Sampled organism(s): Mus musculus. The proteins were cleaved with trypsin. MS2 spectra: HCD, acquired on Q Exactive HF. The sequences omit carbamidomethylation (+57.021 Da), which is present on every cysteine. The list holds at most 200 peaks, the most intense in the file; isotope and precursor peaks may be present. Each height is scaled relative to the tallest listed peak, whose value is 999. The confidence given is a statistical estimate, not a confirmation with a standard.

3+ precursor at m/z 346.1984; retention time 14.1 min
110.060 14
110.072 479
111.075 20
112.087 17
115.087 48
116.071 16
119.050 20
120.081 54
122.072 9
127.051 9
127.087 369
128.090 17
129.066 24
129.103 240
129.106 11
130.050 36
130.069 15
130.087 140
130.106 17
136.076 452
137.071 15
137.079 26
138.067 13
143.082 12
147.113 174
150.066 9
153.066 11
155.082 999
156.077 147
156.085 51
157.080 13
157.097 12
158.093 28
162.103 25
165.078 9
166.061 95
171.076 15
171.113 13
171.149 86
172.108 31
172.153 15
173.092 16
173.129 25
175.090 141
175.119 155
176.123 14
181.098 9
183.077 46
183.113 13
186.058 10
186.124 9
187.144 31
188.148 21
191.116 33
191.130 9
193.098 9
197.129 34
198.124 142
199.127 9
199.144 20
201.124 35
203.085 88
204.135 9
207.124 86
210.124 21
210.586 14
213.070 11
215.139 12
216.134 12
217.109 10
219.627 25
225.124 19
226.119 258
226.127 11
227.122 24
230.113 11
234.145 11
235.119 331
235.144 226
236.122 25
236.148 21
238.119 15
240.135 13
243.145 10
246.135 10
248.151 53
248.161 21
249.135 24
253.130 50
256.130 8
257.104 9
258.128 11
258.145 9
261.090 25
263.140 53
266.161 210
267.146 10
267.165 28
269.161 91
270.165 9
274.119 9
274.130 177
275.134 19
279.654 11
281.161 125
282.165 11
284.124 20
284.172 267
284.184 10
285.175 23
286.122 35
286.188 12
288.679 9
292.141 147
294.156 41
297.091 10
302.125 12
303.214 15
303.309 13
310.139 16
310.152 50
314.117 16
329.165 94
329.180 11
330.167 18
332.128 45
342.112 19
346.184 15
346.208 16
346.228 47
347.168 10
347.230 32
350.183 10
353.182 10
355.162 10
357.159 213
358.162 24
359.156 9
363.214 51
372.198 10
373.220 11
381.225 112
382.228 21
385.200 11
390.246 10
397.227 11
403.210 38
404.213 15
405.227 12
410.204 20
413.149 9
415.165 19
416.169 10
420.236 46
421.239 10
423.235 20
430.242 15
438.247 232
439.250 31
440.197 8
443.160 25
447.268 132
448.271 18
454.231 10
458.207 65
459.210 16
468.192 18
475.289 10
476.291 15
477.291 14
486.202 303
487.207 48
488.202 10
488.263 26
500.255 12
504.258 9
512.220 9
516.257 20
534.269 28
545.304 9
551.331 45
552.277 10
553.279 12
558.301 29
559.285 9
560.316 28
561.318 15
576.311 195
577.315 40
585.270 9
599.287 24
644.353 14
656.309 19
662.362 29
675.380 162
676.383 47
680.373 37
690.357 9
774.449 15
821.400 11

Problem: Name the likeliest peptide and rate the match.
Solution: VYVVEGSKR, near certain

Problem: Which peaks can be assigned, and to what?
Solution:
  175.119 y1 +R
  303.214 y2 +K
  390.246 y3 +S
  447.268 y4 +G
  576.311 y5 +E
  675.380 y6 +V
  774.449 y7 +V
  263.140 b2 +VY
  158.093 y1-NH3
  286.188 y2-NH3
  373.220 y3-NH3
  430.242 y4-NH3
  558.301 y5-H2O
  559.285 y5-NH3
  279.654 y5-H2O 2+
  235.144 a2
  112.087 imm(R-NH3)
  136.076 imm(Y)
  137.079 imm(Y) isotope
  176.123 y1 isotope
  236.148 a2 isotope
  448.271 y4 isotope
  577.315 y5 isotope
  676.383 y6 isotope

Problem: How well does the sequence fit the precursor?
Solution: The calculated value is m/z 346.1977, and the resulting error is +2.0 ppm.

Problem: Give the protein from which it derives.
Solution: CAAX prenyl protease 1 homolog (Zmpste24, Q80W54), residues 252 to 260.

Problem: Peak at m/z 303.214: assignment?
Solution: m/z 303.214 = y2; the last 2 residues (KR), charge 1+.